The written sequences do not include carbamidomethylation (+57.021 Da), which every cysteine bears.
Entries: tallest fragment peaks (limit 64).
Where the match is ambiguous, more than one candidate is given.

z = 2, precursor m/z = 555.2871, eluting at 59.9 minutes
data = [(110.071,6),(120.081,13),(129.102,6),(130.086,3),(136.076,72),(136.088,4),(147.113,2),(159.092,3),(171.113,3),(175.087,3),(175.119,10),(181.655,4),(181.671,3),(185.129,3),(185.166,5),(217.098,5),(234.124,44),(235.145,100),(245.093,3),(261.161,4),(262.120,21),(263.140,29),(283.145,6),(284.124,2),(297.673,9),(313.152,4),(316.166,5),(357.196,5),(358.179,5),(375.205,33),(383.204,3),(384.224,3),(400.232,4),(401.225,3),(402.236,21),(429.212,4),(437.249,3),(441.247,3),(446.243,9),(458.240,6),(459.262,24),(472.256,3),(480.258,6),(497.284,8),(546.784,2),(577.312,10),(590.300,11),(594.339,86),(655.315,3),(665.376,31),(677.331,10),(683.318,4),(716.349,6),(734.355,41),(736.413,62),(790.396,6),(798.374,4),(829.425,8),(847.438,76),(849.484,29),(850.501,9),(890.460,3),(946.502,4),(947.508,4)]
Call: YVLGSMGPGTK 99%
Molecular formula: C49H80N12O15S
Calculated monoisotopic mass: 1108.5587 Da
Error: +0.9 ppm
Bond coverage: 8 of 10
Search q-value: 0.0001
Organism: Mycobacterium tuberculosis
Neutral mass: 1108.560 Da
Marked peaks: 147.113 [y1] | 402.236 [y4] | 459.262 [y5] | 590.300 [y6] | 677.331 [y7] | 734.355 [y8] | 847.438 [y9] | 946.502 [y10] | 263.140 [b2] | 129.102 [y1-H2O] | 130.086 [y1-NH3] | 384.224 [y4-H2O] | 441.247 [y5-H2O] | 716.349 [y8-H2O] | 829.425 [y9-H2O] | 235.145 [a2] | 171.113 [int(LG)] | 313.152 [int(GPGT)] | 136.076 [Imm-Y]
Probable second peptide in the scan: NFLAAPPPQR/2 at m/z 555.81, with 175.119 [y1] | 262.120 [b2] | 375.205 [b3] | 400.232 [y3] | 446.243 [b4] | 497.284 [y4] | 594.339 [y5] | 665.376 [y6] | 736.413 [y7]

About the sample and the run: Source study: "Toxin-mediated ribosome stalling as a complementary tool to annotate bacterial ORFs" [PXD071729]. Species: Mycobacterium tuberculosis H37Rv. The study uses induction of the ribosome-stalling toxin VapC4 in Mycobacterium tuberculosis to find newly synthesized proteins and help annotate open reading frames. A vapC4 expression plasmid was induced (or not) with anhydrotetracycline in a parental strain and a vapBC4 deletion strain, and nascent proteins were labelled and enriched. enzyme=trypsin. The experiment used Orbitrap Eclipse as its mass spectrometer.